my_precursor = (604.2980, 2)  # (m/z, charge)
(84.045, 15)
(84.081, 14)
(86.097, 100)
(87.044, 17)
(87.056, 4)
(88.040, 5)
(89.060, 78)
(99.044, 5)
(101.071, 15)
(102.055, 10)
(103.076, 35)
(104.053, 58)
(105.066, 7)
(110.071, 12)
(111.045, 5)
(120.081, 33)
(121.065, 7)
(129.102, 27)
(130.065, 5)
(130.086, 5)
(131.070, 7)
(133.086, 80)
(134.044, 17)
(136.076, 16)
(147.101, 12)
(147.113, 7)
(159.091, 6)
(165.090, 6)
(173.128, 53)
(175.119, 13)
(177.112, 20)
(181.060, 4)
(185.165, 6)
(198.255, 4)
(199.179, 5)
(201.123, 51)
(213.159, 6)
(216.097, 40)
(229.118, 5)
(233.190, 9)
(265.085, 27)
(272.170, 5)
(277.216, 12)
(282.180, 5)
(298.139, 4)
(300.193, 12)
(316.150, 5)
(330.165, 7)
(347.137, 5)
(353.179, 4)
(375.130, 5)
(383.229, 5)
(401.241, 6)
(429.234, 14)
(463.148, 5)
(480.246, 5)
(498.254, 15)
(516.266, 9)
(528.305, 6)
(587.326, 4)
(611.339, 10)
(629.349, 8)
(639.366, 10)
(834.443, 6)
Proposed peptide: SIVTDLVSQMD - very strong, 99%
Modifications: none
Theoretical neutral mass: 1206.5802 Da
Share of listed intensity explained: 45%
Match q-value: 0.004
Protein match: Dynamin-like GTPase OPA1, mitochondrial (OPA1, O60313)
Taxon: Homo sapiens
Specificity: one end was not made by the enzyme
Order not fixed by the main ion series: S1-I2, V7-Q9
Peak assignments: L/I immonium at 86.097, M immonium at 104.053, a2 at 173.128, b2 at 201.123, y2 at 265.085, y1 at 134.044, b5-H2O at 498.254, Q-NH3 immonium at 84.045, Q immonium at 101.071, int IVTD at 429.234, b3 at 300.193, b6-H2O at 611.339, b5 at 516.266, b6 at 629.349, int TDL at 330.165, b4 at 401.241, D immonium at 88.040, int VTD at 316.150, y3-H2O at 375.130, b4-H2O at 383.229, b3-H2O at 282.180, int SQM at 347.137, y4-NH3 at 463.148, int VTD-H2O at 298.139

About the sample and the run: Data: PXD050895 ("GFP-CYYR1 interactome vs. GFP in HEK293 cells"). Biological source: Homo sapiens. Sample details: strain: HEK293; material: cell lysate; extract: GFP-Trap affinity pull-down. Enzyme: trypsin. Instrument: Q Exactive HF-X, HCD.